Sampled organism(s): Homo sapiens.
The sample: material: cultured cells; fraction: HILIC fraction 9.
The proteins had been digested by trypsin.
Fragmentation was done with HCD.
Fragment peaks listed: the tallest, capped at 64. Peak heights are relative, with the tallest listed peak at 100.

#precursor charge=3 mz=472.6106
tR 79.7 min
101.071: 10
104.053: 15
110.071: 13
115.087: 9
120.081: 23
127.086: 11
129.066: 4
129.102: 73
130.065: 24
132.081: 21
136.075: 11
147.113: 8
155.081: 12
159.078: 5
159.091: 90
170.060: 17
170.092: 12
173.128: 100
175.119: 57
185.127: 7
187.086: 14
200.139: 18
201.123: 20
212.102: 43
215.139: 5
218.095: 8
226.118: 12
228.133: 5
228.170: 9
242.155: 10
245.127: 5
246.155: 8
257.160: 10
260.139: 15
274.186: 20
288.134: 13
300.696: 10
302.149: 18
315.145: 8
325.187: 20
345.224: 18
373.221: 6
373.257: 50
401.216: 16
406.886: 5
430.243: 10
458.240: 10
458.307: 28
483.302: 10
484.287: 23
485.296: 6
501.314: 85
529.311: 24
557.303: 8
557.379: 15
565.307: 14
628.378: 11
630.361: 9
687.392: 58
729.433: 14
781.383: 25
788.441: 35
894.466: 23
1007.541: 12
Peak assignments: 175.119 y1 +R; 274.186 y2 +V; 373.257 y3 +V; 501.314 y4 +Q; 687.392 y5 +W; 788.441 y6 +T; 228.170 b2 +VK; 529.311 b5 +GPF; 628.378 b6 +V; 729.433 b7 +T; 257.160 y2-NH3; 483.302 y4-H2O; 484.287 y4-NH3; 302.149 int. GPF; 401.216 int. GPFV; 430.243 int. KGPF; 101.071 imm(Q); 120.081 imm(F); 159.091 imm(W)
Sequence: VKGPFVTWQVVR
Confidence in the match: 0.99
Alternatives: nothing close
Elemental formula: C68H106N18O15; Explained intensity: 44%; Bonds covered: 8 of 11; Protein match: General transcription factor 3C polypeptide 1 (GTF3C1, Q12789); Taxon: Homo sapiens; Neutral mass: 1414.810 Da